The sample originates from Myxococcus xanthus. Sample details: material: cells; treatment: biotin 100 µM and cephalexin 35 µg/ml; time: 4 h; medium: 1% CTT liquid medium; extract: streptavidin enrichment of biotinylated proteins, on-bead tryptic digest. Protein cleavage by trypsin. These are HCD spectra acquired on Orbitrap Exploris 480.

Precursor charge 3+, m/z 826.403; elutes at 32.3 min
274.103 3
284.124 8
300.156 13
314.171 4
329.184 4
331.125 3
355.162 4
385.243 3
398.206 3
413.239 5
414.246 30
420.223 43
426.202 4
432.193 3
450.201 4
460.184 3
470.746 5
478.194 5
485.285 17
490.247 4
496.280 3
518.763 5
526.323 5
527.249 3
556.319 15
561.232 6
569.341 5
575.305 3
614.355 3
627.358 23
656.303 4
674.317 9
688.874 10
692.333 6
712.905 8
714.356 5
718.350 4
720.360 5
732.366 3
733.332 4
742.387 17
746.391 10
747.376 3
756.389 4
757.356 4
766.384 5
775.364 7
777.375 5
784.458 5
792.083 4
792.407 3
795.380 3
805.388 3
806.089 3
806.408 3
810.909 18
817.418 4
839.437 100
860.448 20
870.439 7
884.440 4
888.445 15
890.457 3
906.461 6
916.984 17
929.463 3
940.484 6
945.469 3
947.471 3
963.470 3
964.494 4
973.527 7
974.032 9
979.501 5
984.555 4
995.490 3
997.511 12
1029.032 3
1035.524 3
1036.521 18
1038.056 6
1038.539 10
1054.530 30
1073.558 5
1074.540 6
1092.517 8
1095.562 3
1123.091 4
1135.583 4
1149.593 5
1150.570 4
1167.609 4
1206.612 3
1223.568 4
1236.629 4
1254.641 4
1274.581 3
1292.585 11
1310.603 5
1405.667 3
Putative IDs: {"SGEGFTLTLGEMSIGGTPDAAAPAAR": "99%"}
Mods: none | Monoisotopic mass: 2476.1904 Da | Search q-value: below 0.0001 | Precursor neutral mass: 2476.187 Da
Peaks accounted for:
mz,ion
274.10,b_3+
284.12,PDA internal
300.16,LGE internal
329.18,IGGT internal
331.13,b_4+
355.16,PDAA internal
385.24,LTLG internal
414.25,y_4+
420.22,y_9++
426.20,PDAAA internal
450.20,a_5+
460.18,b_5-H2O+
470.75,y_10++
478.19,b_5+
485.29,y_5+
490.25,y_11-H2O++
518.76,y_12-H2O++
556.32,y_6+
561.23,b_6-H2O+
575.31,y_13-H2O++
627.36,y_7+
674.32,b_7-H2O+
692.33,b_7+
742.39,y_8+
775.36,b_8-H2O+
777.38,y_17-H2O++
839.44,y_9+
884.44,y_19-H2O++
888.45,b_9-H2O+
906.46,b_9+
940.48,y_10+
945.47,b_10-H2O+
963.47,b_10+
979.50,y_11-H2O+
997.51,y_11+
1036.52,y_12-H2O+
1054.53,y_12+
1092.52,b_11+
1149.59,y_13-H2O+
1150.57,y_13-NH3+
1167.61,y_13+
1223.57,b_12+
1236.63,y_14-H2O+
1254.64,y_14+
1292.59,b_13-H2O+
1310.60,b_13+
1405.67,b_14-H2O+